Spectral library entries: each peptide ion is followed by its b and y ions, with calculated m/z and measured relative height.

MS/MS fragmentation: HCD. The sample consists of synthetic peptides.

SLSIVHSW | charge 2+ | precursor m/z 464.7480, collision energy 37
728.373 ... 25 [y6+]
641.341 ... 5 [y5+]
528.257 ... 22 [y4+]
429.188 ... 100 [y3+]
292.129 ... 27 [y2+]
288.155 ... 11 [b3+]
205.097 ... 11 [y1+]
201.123 ... 85 [b2+]

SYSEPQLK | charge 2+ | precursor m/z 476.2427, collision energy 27
864.446 ... 1 [y7+]
701.383 ... 100 [y6+]
614.351 ... 7 [y5+]
485.308 ... 49 [y4+]
432.727 ... 3 [y7++]
338.135 ... 4 [b3+]
260.197 ... 3 [y2+]
251.103 ... 26 [b2+]
147.113 ... 3 [y1+]

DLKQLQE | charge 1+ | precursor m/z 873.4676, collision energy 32
758.441 ... 6 [y6+]
726.414 ... 16 [b6+]
645.357 ... 29 [y5+]
598.356 ... 44 [b5+]
517.262 ... 16 [y4+]
485.272 ... 100 [b4+]
389.203 ... 6 [y3+]
357.213 ... 27 [b3+]
276.119 ... 19 [y2+]

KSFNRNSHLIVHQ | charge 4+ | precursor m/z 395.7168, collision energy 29
648.862 ... 9 [b11++]
609.372 ... 11 [y5+]
599.328 ... 13 [b10++]
542.786 ... 16 [b9++]
496.288 ... 20 [y4+]
486.244 ... 23 [b8++]
484.588 ... 57 [y12+++]
478.597 ... 5 [b12+++]
455.578 ... 7 [y11+++]
383.204 ... 23 [y3+]
363.203 ... 6 [b3+]
324.498 ... 3 [b8+++]
284.135 ... 25 [y2+]
147.076 ... 100 [y1+]